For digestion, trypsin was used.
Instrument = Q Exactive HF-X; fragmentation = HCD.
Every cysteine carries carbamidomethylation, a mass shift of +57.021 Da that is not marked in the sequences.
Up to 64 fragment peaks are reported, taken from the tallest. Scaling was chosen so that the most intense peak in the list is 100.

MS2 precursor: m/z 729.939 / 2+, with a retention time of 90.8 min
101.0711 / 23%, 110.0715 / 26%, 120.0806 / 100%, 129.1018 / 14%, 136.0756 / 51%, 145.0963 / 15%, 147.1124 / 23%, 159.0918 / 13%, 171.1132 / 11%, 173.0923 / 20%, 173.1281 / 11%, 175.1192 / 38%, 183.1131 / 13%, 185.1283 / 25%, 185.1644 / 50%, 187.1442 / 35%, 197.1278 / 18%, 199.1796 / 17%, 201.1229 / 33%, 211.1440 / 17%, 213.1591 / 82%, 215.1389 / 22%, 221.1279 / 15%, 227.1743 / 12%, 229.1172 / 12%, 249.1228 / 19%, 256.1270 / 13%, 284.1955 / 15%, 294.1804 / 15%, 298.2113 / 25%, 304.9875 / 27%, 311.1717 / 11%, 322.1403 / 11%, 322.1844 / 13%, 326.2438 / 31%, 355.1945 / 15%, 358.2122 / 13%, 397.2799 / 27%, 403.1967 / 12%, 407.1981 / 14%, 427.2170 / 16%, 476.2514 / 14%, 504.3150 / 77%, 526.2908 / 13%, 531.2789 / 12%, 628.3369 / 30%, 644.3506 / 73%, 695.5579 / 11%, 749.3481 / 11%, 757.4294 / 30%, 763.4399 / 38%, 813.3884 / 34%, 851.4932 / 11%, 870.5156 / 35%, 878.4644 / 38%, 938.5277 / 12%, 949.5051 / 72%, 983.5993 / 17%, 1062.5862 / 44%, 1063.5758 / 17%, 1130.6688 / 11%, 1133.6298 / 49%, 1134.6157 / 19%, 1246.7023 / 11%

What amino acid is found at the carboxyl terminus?
Arginine, symbol R.

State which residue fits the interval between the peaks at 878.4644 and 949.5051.
The distance between the peaks is 71.0407, which fits the residue mass of alanine (A), 71.0371.

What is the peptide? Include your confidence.
VLIALADGTVAIFR
Posterior probability: 0.99

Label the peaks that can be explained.
120.0806  imm(F)
213.1591  b2
949.5051  y9
185.1644  a2
1133.6298  y11
1062.5862  y10
175.1192  y1
878.4644  y8
763.4399  y7
326.2438  b3
397.2799  b4
298.2113  internal LIA
284.1955  internal VAI
322.1844  y2
1246.7023  y12

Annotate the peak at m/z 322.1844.
The identity of the m/z 322.1844 peak is y2: the last 2 residues (FR), charge 1+.

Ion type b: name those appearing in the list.
b2, b3 and b4.